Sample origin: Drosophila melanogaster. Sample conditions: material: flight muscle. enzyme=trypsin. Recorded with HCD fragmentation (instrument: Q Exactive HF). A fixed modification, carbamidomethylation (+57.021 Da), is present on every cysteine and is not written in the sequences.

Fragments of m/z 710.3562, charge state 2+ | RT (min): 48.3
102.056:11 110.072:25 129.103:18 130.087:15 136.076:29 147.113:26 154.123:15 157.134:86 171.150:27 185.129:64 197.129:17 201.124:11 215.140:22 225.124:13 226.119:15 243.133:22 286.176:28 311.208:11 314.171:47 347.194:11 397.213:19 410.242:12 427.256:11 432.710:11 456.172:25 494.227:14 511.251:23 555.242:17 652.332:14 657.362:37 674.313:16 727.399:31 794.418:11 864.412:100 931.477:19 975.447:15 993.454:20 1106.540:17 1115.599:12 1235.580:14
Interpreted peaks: [(147.113, "y1+"), (652.332, "y5+"), (864.412, "y7+"), (432.710, "y7++"), (993.454, "y8+"), (1106.540, "y9+"), (1235.580, "y10+"), (185.129, "b2+"), (314.171, "b3+"), (427.256, "b4+"), (129.103, "y1-H2O+"), (130.087, "y1-NH3+"), (975.447, "y8-H2O+"), (157.134, "a2+"), (286.176, "a3+"), (215.140, "int(IE-CO)"), (225.124, "int(IE-H2O)"), (243.133, "int(IE)"), (456.172, "int(EPDN)"), (555.242, "int(PDNEV)"), (102.056, "imm E"), (136.076, "imm Y")]
Candidate: AIELEPDNEVYK
Match probability: 99%
Alternative assignments: none in contention
PTMs: none
Formula: C63H98N14O23
Calculated monoisotopic mass: 1418.6929 Da
Bond coverage: 6 of 11
Order not shown by the fragments: A1-I2, P6-D7, N8-Y11